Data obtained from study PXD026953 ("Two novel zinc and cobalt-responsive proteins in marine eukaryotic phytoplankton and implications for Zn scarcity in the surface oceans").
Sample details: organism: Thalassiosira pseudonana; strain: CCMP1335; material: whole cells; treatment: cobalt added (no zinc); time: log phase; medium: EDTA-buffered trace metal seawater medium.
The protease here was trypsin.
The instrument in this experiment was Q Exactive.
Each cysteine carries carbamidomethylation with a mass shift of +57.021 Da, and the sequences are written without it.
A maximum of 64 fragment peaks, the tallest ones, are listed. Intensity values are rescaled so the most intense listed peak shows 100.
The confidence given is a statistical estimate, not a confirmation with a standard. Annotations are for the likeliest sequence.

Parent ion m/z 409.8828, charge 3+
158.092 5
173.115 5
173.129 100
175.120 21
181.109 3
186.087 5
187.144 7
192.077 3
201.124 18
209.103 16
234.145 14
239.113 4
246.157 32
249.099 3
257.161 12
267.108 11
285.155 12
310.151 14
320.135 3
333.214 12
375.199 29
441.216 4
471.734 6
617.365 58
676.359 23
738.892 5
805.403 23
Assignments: 158.09: y(1)-NH3; 175.12: y(1); 187.14: a(2); 246.16: y(2); 310.15: int. TAH; 375.20: y(3); 471.73: y(8)++; 676.36: y(6); 805.40: y(7)
Best match: LTAHESTIEAR
Certainty: high, 99%
Formula: C51H86N16O19 | Theoretical neutral mass: 1226.6255 Da | Matched intensity: 36% | Backbone bonds with an ion: 6 of 10 | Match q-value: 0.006 | From protein: Uncharacterized protein (THAPSDRAFT_25262, B8CE59) | Location: 184-194 | Measured neutral mass: 1226.627 Da